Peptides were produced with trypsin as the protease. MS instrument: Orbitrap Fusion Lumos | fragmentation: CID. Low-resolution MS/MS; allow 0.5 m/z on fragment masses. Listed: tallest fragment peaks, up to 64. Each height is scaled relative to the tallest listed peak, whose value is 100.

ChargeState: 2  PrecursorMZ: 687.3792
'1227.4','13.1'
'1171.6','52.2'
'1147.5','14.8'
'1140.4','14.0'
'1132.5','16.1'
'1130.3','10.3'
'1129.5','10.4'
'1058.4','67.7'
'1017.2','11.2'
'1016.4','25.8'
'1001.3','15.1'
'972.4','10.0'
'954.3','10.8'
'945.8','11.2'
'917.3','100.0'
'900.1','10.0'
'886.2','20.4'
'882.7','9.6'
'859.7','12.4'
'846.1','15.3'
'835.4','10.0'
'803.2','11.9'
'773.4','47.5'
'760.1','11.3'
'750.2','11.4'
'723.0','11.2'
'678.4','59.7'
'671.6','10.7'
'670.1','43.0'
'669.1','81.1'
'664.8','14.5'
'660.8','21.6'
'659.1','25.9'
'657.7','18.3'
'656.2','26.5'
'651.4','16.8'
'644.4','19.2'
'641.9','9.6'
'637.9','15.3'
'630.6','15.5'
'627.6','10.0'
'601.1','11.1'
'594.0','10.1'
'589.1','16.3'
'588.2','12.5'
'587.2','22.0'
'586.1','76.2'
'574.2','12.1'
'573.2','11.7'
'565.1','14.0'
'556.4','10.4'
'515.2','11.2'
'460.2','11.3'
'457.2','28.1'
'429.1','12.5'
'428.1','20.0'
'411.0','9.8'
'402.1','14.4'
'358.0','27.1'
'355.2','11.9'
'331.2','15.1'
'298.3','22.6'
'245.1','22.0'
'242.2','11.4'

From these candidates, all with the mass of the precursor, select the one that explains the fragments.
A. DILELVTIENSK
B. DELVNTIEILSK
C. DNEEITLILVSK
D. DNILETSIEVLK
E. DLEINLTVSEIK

DELVNTIEILSK, labeled B. The matched b and y ions number 3 for A, 13 for B, 6 for C, 6 for D and 4 for E.

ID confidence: 0.99
Fragment ions: 245.1 b(2), 358.0 b(3), 402.1 y(7)²⁺, 457.2 b(4), 460.2 y(4), 589.1 y(5), 678.4 parent-H2O²⁺, 803.2 y(7), 917.3 y(8), 1016.4 y(9), 1017.2 y(9) 13C, 1129.5 y(10), 1140.4 b(10), 1227.4 b(11)